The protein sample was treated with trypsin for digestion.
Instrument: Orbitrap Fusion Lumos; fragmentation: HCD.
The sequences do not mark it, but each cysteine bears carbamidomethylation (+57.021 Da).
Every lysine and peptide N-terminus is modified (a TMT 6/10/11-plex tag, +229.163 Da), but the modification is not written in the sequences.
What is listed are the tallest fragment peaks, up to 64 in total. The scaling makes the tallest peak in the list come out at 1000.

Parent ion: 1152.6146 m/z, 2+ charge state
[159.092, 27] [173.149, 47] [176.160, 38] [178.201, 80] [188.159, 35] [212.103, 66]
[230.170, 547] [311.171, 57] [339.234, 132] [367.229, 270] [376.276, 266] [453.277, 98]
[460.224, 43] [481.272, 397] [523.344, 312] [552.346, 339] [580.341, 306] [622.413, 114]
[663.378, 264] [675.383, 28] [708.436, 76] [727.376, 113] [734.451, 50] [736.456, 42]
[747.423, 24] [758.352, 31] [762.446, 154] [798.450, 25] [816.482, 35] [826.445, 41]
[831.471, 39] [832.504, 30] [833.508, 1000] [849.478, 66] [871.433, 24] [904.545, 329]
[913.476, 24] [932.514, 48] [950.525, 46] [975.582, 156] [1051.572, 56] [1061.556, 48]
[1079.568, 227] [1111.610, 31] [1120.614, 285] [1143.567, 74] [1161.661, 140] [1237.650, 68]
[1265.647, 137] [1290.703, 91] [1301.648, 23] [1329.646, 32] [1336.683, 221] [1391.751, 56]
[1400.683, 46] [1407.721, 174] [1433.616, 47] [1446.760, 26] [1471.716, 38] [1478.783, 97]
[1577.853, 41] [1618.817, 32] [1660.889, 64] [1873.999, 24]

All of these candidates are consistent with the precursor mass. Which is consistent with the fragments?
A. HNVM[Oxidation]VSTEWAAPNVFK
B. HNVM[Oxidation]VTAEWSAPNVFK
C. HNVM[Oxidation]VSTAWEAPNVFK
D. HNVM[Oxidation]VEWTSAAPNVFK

Final answer: A, HNVM[Oxidation]VSTEWAAPNVFK.

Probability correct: 99%
Peak assignments: y5 (833.51), intact tag (230.17), b2 (481.27), a3 (552.35), y6 (904.55), y2 (523.34), b3 (580.34), precursor-CH4SO++ (1120.61), b1 (367.23), y1 (376.28), b4-CH4SO (663.38), b8-CH4SO (1079.57), b10-CH4SO (1336.68), b11-CH4SO (1407.72), y7 (975.58), b5-CH4SO (762.45), y8 (1161.66), b9-CH4SO (1265.65), a1 (339.23), y3 (622.41), b4 (727.38), a2 (453.28), y11 (1478.78), y9 (1290.70), b8 (1143.57), b6-CH4SO (849.48), internal PN (212.10), y13-CH4SO (1660.89), internal PNV (311.17), y10 (1391.75), b7-CH4SO (950.53), b10 (1400.68), internal NVM[Oxidation]V (460.22), y4 (736.46), b5 (826.45), y12 (1577.85), b11 (1471.72), y5-NH3 (816.48), b9 (1329.65), b13-CH4SO (1618.82), Imm-W (159.09), a5 (798.45), b6 (913.48), y15-CH4SO (1874.00), a9 (1301.65)